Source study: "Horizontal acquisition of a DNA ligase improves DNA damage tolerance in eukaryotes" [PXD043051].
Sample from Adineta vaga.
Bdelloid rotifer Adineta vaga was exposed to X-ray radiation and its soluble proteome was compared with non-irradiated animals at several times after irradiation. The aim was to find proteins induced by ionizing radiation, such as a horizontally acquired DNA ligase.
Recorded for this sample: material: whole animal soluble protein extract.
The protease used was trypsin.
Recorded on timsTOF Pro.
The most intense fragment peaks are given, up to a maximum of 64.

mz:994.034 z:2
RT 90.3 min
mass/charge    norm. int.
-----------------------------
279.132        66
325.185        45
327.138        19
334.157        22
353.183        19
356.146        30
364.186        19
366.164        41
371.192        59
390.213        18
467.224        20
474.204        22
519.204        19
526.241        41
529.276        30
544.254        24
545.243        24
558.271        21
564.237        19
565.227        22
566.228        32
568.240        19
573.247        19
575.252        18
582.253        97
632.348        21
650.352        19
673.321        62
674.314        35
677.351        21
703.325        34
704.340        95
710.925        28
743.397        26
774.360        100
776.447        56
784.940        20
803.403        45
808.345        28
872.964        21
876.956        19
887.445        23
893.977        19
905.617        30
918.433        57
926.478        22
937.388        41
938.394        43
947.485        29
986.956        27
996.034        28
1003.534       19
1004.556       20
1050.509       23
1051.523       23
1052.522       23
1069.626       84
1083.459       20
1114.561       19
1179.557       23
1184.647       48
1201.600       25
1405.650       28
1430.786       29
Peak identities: 1069.626 is y(10), 1184.647 is y(11), 1430.786 is y(13), 872.964 is y(15)(2+), 371.192 is b(3), 704.340 is b(5), 803.403 is b(6), 918.433 is b(7), 1114.561 is b(9), 353.183 is b(3)-H2O
Suggested sequence: LEQWFVDPVAQEVISVK
Match confidence: good
Molecular formula: C93H143N21O27
Intensity explained: 23%
Bonds covered: 7 of 16
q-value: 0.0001